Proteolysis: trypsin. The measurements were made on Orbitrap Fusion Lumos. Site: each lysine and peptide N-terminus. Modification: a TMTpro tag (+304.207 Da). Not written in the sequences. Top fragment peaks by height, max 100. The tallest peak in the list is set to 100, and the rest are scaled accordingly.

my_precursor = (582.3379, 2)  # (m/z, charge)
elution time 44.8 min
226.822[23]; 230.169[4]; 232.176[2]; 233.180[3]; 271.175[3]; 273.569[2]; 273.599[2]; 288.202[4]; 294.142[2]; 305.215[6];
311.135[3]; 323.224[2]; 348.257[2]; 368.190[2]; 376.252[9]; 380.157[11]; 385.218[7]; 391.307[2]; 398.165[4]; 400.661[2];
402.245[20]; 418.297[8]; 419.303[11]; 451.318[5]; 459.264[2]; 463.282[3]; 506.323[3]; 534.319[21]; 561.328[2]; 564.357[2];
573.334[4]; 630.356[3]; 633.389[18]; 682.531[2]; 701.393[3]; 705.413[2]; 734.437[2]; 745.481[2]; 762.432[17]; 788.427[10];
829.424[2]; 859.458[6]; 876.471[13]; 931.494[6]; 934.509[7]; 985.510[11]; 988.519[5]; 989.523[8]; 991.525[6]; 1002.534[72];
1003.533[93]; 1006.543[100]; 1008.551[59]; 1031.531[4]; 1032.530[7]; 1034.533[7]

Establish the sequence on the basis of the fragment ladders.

For precursor m/z 582.3379 and charge 2+: neutral mass 1162.661 Da.

Reading the y ions from the C-terminus, with water plus a proton (19.018) as the start:
y2 288.202: +269.184 = a gap, perhaps L/I + R
y3 402.245: +114.043 = N
y5 630.356: +228.111 = a gap, perhaps D + L/I, or E + V, or M + P
y6 701.393: +71.037 = A
y7 788.427: +87.034 = S
Spacing between the final y ion and MH+: 375.24 = A with the terminal +304.21

b series, N-terminal end first, starting from the mass of a proton (1.007):
b1 376.252: +375.245 = A with the terminal +304.21
b2 463.282: +87.030 = S
b3 534.319: +71.037 = A
b4 633.389: +99.070 = V
b5 762.432: +129.043 = E
b6 876.471: +114.039 = N
Going from the last b ion to the whole peptide (MH+ minus water): 269.19 = a gap, perhaps L/I + R

Together the steps give ASAVEN[gap 269.184], with each open stretch written as its mass.

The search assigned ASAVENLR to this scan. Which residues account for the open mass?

269.184: LR, 269.185 by calculation
The whole peptide comes to 1162.663 Da, against 1162.661 measured.

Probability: 99%
Ions assigned: 271.175 [y2-NH3], 288.202 [y2], 305.215 [cleaved tag], 348.257 [a1], 376.252 [b1], 385.218 [y3-NH3], 402.245 [y3], 463.282 [b2], 506.323 [a3], 534.319 [b3], 573.334 [precursor-H2O++], 630.356 [y5], 633.389 [b4], 701.393 [y6], 734.437 [a5], 762.432 [b5], 788.427 [y7], 876.471 [b6]